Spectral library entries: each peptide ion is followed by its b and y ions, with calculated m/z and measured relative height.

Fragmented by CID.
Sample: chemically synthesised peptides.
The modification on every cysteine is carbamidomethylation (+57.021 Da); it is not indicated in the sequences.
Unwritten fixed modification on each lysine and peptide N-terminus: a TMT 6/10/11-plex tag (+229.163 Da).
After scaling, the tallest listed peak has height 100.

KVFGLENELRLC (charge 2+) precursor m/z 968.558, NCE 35
292.13 (1) <y2>
448.23 (2) <y3>
561.32 (32) <y4>
566.86 (5) <b6^2+>
587.43 (32) <b1>
623.88 (7) <b7^2+>
675.35 (2) <y11^2+>
686.50 (15) <b2>
688.40 (17) <b8^2+>
690.36 (3) <y5>
744.94 (20) <b9^2+>
804.40 (26) <y6>
823.00 (100) <b10^2+>
833.56 (13) <b3>
879.54 (21) <b11^2+>
890.59 (25) <b4>
933.45 (7) <y7>
1003.67 (11) <b5>
1046.53 (3) <y8>
1103.55 (17) <y9>
1132.71 (25) <b6>
1246.76 (9) <b7>
1250.62 (24) <y10>
1349.69 (25) <y11>
1375.80 (32) <b8>
1488.88 (5) <b9>

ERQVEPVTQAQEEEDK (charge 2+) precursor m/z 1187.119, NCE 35
359.21 (4) <b1>
376.28 (61) <y1>
491.30 (13) <y2>
515.31 (7) <b2>
603.30 (3) <y8^2+>
620.35 (16) <y3>
643.37 (9) <b3>
648.86 (3) <b9^2+>
684.38 (3) <b10^2+>
742.44 (19) <b4>
748.41 (5) <b11^2+>
749.39 (24) <y4>
812.93 (7) <b12^2+>
871.48 (92) <b5>
877.45 (7) <b13^2+>
878.43 (15) <y5>
929.97 (1) <y14^2+>
941.97 (15) <b14^2+>
968.54 (3) <b6>
999.48 (99) <b15^2+>
1006.49 (13) <y6>
1008.02 (61) <y15^2+>
1067.60 (17) <b7>
1077.53 (25) <y7>
1168.65 (27) <b8>
1205.58 (9) <y8>
1296.71 (12) <b9>
1306.63 (24) <y9>
1367.75 (16) <b10>
1405.70 (3) <y10>
1495.81 (11) <b11>
1502.75 (100) <y11>
1624.85 (25) <b12>
1631.80 (12) <y12>
1730.86 (5) <y13>
1753.89 (17) <b13>
1858.92 (3) <y14>
1882.93 (19) <b14>
1997.96 (56) <b15>

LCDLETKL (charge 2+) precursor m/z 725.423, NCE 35
343.25 (13) <b1>
489.36 (8) <y2>
503.28 (9) <b2>
590.41 (32) <y3>
618.31 (100) <b3>
659.88 (42) <b7^2+>
719.45 (5) <y4>
731.40 (6) <b4>
832.53 (89) <y5>
860.44 (27) <b5>
947.56 (11) <y6>
961.49 (7) <b6>
1107.59 (25) <y7>

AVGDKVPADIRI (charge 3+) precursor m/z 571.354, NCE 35
288.20 (14) <y2>
301.21 (2) <b1>
400.28 (2) <b2>
401.29 (59) <y3>
457.30 (2) <b3>
465.29 (1) <b5^2+>
514.83 (9) <b6^2+>
598.87 (2) <b8^2+>
656.39 (99) <b9^2+>
656.89 (100) <y10^2+>
684.40 (2) <y6>
712.93 (2) <b10^2+>

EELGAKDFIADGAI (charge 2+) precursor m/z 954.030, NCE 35
359.21 (2) <b1>
488.26 (4) <b2>
601.34 (26) <b3>
658.36 (5) <b4>
674.88 (12) <b8^2+>
706.38 (1) <y7>
710.41 (2) <y12^2+>
729.40 (2) <b5>
731.42 (12) <b9^2+>
766.94 (13) <b10^2+>
821.40 (2) <y8>
824.45 (100) <b11^2+>
852.96 (13) <b12^2+>
888.48 (32) <b13^2+>
1086.66 (1) <b6>
1178.66 (1) <y9>
1201.68 (4) <b7>
1249.70 (1) <y10>
1306.72 (3) <y11>
1419.80 (2) <y12>
1461.84 (1) <b9>
1548.85 (1) <y13>

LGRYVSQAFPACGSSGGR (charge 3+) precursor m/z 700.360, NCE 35
278.69 (2) <b3^2+>
289.16 (2) <y3>
340.64 (1) <y7^2+>
343.25 (6) <b1>
376.19 (10) <y4>
400.28 (1) <b2>
424.69 (19) <y9^2+>
453.27 (2) <b6^2+>
463.23 (6) <y5>
498.22 (3) <y10^2+>
517.30 (24) <b7^2+>
520.25 (15) <y6>
552.82 (58) <b8^2+>
556.38 (4) <b3>
626.36 (100) <b9^2+>
641.29 (4) <y13^2+>
674.88 (21) <b10^2+>
680.28 (27) <y7>
690.82 (24) <y14^2+>
710.40 (8) <b11^2+>
719.44 (5) <b4>
751.32 (13) <y8>
772.35 (3) <y15^2+>
790.42 (8) <b12^2+>
818.51 (8) <b5>
848.37 (72) <y9>
850.40 (7) <y16^2+>
862.44 (9) <b14^2+>
878.91 (9) <y17^2+>
905.54 (5) <b6>
934.47 (4) <b16^2+>
962.98 (17) <b17^2+>
995.44 (8) <y10>
1033.60 (3) <b7>
1066.47 (6) <y11>
1104.64 (9) <b8>
1194.53 (3) <y12>
1251.70 (13) <b9>

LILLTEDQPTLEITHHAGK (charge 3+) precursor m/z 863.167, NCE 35
321.20 (12) <y4^2+>
343.25 (23) <b1>
376.28 (25) <y1>
389.73 (11) <y5^2+>
433.30 (48) <y2>
440.25 (14) <y6^2+>
456.34 (27) <b2>
496.80 (10) <y7^2+>
504.33 (70) <y3>
561.32 (7) <y8^2+>
569.42 (36) <b3>
617.86 (2) <y9^2+>
641.39 (100) <y4>
668.38 (19) <y10^2+>
682.51 (48) <b4>
716.91 (45) <y11^2+>
778.45 (38) <y5>
780.94 (25) <y12^2+>
783.55 (19) <b5>
838.45 (29) <y13^2+>
879.50 (33) <y6>
902.97 (10) <y14^2+>
912.60 (15) <b6>
953.50 (56) <y15^2+>
974.05 (21) <b15^2+>
992.58 (21) <y7>
1010.04 (43) <y16^2+>
1027.62 (57) <b7>
1042.58 (62) <b16^2+>
1066.58 (56) <y17^2+>
1078.10 (45) <b17^2+>
1106.61 (11) <b18^2+>
1121.63 (26) <y8>
1123.12 (36) <y18^2+>
1155.68 (69) <b8>
1234.71 (8) <y9>
1252.73 (4) <b9>
1335.76 (6) <y10>
1353.78 (6) <b10>
1432.81 (12) <y11>
1466.87 (4) <b11>
1595.91 (5) <b12>
1708.99 (11) <b13>
1810.04 (7) <b14>
1947.10 (1) <b15>

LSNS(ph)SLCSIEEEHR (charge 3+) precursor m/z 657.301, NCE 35
285.64 (2) <y4^2+>
312.18 (22) <y2>
343.25 (11) <b1>
350.16 (20) <y5^2+>
406.70 (8) <y6^2+>
430.29 (7) <b2>
441.22 (21) <y3>
450.21 (20) <y7^2+>
530.23 (67) <y8^2+>
544.33 (22) <b3>
570.26 (48) <y4>
586.77 (20) <y9^2+>
630.29 (65) <y10^2+>
699.31 (100) <y5>
711.33 (5) <b4>
713.79 (4) <y11^2+>
770.81 (6) <y12^2+>
798.36 (18) <b5>
812.39 (38) <y6>
814.32 (22) <y13^2+>
898.39 (33) <b13^2+>
899.42 (72) <y7>
911.44 (35) <b6>
1059.45 (28) <y8>
1071.47 (9) <b7>
1158.51 (9) <b8>
1172.54 (1) <y9>
1400.63 (1) <b10>

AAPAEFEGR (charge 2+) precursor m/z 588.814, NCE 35
175.12 (4) <y1>
232.14 (52) <y2>
301.21 (45) <b1>
361.18 (2) <y3>
372.24 (52) <b2>
469.30 (2) <b3>
508.25 (58) <y4>
540.33 (16) <b4>
637.29 (3) <y5>
669.38 (100) <b5>
708.33 (4) <y6>
805.38 (85) <y7>
816.45 (23) <b6>
876.42 (39) <y8>
945.49 (95) <b7>
1002.51 (15) <b8>

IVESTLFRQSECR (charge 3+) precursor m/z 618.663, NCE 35
335.15 (35) <y2>
343.25 (5) <b1>
442.32 (7) <b2>
464.19 (1) <y3>
491.73 (1) <y7^2+>
548.27 (2) <y8^2+>
551.22 (6) <y4>
571.37 (14) <b3>
588.35 (23) <b8^2+>
598.80 (4) <y9^2+>
642.31 (28) <y10^2+>
652.38 (4) <b9^2+>
658.40 (3) <b4>
679.28 (9) <y5>
695.90 (6) <b10^2+>
706.83 (3) <y11^2+>
756.37 (17) <y12^2+>
759.45 (12) <b5>
760.42 (100) <b11^2+>
840.43 (13) <b12^2+>
872.53 (7) <b6>
1019.60 (3) <b7>

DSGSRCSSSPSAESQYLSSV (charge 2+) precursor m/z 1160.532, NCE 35
345.20 (8) <b1>
432.23 (2) <b2>
489.25 (2) <b3>
568.30 (1) <y5>
576.28 (2) <b4>
669.30 (5) <b11^2+>
704.82 (4) <b12^2+>
732.38 (4) <b5>
769.34 (27) <b13^2+>
783.39 (1) <y7>
812.86 (12) <b14^2+>
876.89 (77) <b15^2+>
892.41 (2) <b6>
944.92 (15) <y18^2+>
958.42 (100) <b16^2+>
979.45 (3) <b7>
1014.96 (83) <b17^2+>
1058.48 (27) <b18^2+>
1066.48 (8) <b8>
1070.50 (1) <y10>
1101.99 (13) <b19^2+>
1167.55 (2) <y11>
1250.56 (1) <b10>
1254.58 (1) <y12>
1337.60 (4) <b11>
1408.63 (11) <b12>
1537.68 (20) <b13>
1624.71 (4) <b14>
1744.78 (1) <y16>
1752.77 (6) <b15>
1831.81 (1) <y17>
1888.83 (3) <y18>
1915.83 (3) <b16>
1975.87 (15) <y19>